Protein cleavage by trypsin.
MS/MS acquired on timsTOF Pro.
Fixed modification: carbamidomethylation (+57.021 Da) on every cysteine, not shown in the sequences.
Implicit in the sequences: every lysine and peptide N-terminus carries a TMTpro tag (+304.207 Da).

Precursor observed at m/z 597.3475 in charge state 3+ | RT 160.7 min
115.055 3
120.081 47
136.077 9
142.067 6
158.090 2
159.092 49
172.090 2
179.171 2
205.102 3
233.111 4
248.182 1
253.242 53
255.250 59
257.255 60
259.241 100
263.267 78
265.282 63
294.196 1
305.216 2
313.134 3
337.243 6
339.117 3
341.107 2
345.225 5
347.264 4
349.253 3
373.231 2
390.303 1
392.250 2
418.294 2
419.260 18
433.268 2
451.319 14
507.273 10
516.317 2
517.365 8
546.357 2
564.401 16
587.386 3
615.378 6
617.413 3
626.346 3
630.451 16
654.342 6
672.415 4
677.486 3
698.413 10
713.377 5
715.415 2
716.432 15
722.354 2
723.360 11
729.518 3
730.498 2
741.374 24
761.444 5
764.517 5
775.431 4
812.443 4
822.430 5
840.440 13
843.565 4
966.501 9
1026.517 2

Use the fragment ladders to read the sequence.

The precursor ion (m/z 597.3475, charge 3+) has a neutral mass of 1789.021 Da.

With water plus a proton (19.018) as the starting point, the y ladder from the C-terminus reads:
y1 451.319: +432.301 = K(+304.21)
y2 564.401: +113.082 = L/I
y3 677.486: +113.085 = L/I
y4 764.517: +87.031 = S
From the last y ion to the whole peptide (MH+): 1025.51 = a gap, left open

b ladder as read from the N-terminus, with a proton (1.007) as the base:
b1 392.250: +391.243 = S with the terminal +304.21
b2 507.273: +115.023 = D
b3 654.342: +147.069 = F
b4 741.374: +87.032 = S
b5 840.440: +99.066 = V
b6 1026.517: +186.077 = W

The peptide in the match is SDFSVWSILK, at 1789.027 Da by calculation. Telling L from I takes more than these masses.

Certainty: 0.99
What each peak is:
159.092,Imm-W
120.081,Imm-F
741.374,b4
564.401,y2
451.319,y1
840.440,b5
723.360,b4-H2O
507.273,b2
654.342,b3
713.377,a4
764.517,y4
822.430,b5-H2O
812.443,a5
677.486,y3
626.346,a3
392.250,b1
305.216,whole tag
1026.517,b6